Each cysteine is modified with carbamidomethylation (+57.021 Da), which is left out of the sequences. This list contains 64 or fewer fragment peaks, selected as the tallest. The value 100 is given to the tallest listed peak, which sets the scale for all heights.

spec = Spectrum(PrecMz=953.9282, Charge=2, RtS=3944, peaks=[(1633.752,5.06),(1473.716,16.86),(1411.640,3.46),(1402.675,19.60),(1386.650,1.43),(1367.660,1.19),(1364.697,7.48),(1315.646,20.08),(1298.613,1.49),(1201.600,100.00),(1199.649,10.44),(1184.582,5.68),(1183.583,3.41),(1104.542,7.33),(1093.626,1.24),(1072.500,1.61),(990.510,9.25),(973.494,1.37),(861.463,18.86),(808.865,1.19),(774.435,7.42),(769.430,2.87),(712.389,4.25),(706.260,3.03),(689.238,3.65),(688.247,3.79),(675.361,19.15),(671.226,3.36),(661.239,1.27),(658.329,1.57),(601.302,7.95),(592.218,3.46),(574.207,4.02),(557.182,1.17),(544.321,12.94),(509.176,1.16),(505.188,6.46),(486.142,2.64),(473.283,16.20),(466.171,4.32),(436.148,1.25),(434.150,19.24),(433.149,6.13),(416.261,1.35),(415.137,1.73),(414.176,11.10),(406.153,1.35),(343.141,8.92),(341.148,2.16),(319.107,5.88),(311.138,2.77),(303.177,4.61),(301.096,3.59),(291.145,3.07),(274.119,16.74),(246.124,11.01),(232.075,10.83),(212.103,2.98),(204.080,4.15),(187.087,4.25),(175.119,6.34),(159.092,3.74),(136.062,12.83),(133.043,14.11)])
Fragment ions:
ion	m/z
y1+	175.12
y2+	303.18
y3+	416.26
y4+	473.28
y5+	544.32
y6+	675.36
y7+	774.44
y8+	861.46
y9+	990.51
y10+	1104.54
y11+	1201.60
y11++	601.30
y12+	1315.65
y12++	658.33
y13+	1402.68
y14+	1473.72
y15+	1633.75
b2+	274.12
b3+	434.15
b4+	505.19
b5+	592.22
b6+	706.26
y11-H2O+	1183.58
y11-NH3+	1184.58
y12-NH3+	1298.61
y15-NH3++	808.87
b5-H2O+	574.21
b6-H2O+	688.25
b6-NH3+	689.24
a2+	246.12
a3+	406.15
int(CA-CO)	204.08
int(NP)	212.10
int(CA)	232.08
int(CAS-H2O)	301.10
int(CAS)	319.11
int(PNE)	341.15
int(CASN)	433.15
Imm-C(cam)	133.04
Imm-W	159.09
Interpretation: SWCASNPNESVMAGLQR
Match confidence: almost certain, 99%
Modifications: only the fixed ones
Molecular formula: C78H123N25O27S2
Calculated mass: 1905.8462 Da
Matched intensity: 81%
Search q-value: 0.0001
Protein match: HdeA/HdeB family protein (EHO51_11260, A0A3G8M5X2)
Residues the ladder does not order: S1-W2

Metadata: The sample was obtained from Methylocystis hydrogenophila. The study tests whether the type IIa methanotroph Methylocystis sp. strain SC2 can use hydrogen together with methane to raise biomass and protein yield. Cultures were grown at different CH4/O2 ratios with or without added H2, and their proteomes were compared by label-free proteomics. Recorded for this sample: strain: SC2; material: cells. The protein sample was treated with trypsin for digestion. Mass spectrometer: Q Exactive.